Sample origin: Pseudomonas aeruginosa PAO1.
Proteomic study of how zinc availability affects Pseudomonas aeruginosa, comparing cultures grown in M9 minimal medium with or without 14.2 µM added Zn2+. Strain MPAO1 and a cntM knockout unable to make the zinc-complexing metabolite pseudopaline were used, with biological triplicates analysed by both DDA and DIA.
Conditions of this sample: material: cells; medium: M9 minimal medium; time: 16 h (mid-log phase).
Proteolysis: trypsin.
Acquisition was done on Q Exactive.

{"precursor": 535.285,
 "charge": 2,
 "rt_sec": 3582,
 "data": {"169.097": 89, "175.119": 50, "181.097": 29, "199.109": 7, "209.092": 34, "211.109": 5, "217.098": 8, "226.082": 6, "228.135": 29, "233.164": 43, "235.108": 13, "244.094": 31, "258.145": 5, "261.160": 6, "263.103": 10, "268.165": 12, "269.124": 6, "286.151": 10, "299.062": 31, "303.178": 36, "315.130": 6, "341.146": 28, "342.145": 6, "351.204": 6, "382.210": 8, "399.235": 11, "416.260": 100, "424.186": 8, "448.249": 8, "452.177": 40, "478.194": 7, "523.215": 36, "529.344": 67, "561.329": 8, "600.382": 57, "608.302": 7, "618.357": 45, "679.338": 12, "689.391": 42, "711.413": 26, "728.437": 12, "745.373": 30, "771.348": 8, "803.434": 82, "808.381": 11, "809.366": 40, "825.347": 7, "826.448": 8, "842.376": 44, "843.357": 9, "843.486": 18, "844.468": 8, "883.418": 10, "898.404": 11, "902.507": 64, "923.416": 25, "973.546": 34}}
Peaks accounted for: 175.119 -> y1 +R, 303.178 -> y2 +Q, 416.260 -> y3 +L, 529.344 -> y4 +I, 600.382 -> y5 +A, 728.437 -> y6 +Q, 286.151 -> y2-NH3, 399.235 -> y3-NH3, 711.413 -> y6-NH3, 209.092 -> b2-H2O, 452.177 -> b4-H2O, 523.215 -> b5-H2O, 199.109 -> a2, 315.130 -> int DQA, 341.146 -> int PDQ
Leading candidate: EPDQAILQR (confidence 0.99)
PTMs: none
Calculated monoisotopic mass: 1068.5564 Da
Share of listed intensity explained: 37%
Cleavages seen: 6 of 8
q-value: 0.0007
Organism: Pseudomonas aeruginosa
Measured neutral mass: 1068.555 Da